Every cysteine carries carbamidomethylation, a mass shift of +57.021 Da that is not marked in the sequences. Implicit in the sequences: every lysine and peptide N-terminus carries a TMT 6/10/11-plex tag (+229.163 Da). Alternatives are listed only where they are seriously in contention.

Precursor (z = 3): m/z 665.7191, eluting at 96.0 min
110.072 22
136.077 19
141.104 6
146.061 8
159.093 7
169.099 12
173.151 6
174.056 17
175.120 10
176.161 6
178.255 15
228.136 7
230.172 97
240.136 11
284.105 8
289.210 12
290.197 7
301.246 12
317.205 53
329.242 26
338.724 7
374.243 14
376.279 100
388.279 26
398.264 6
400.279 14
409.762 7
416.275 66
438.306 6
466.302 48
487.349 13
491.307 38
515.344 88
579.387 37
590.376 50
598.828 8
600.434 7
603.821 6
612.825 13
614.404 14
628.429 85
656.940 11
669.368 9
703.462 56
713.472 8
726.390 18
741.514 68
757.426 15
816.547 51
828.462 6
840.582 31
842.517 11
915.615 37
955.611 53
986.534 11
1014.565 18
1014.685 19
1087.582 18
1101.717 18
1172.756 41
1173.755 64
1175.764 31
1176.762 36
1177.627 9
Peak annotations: {"110.072": "H immonium", "136.077": "Y immonium", "175.120": "y1", "230.172": "intact tag", "290.197": "b3++", "301.246": "a1", "329.242": "b1", "338.724": "b4++", "374.243": "b5++", "409.762": "b6++", "438.306": "a2", "466.302": "b2", "579.387": "b3", "614.404": "y5", "713.472": "y6", "842.517": "y7", "1014.565": "y9", "1177.627": "y10"}
Putative peptide: VHLPAAYGDEVVINLR 0.99
Modified residues: only the fixed ones | Chemical formula: C88[13C]4H148N23[15N]O25 | Monoisotopic mass: 1994.1152 Da | Precursor error: +10.1 ppm | Explained intensity: 23%
Likely interfering peptide: SVVLLVDK, 2+, precursor 665.95. Ions: y1 376.279, b2 416.275, y2 491.307, b3 515.344, y3 590.376, b4 628.429, y4 703.462, b5 741.514, y5 816.547, b6 840.582, y6 915.615, b7 955.611, y7 1014.685

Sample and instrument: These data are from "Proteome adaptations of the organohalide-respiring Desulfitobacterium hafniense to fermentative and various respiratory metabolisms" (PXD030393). The sample analysed here came from Desulfitobacterium hafniense DCB-2. Sample details: strain: DCB-2; material: cells; extract: OFF-Gel peptide fraction; fraction: 05. Protein cleavage by trypsin. Which instrument and fragmentation? Orbitrap Fusion Lumos and HCD.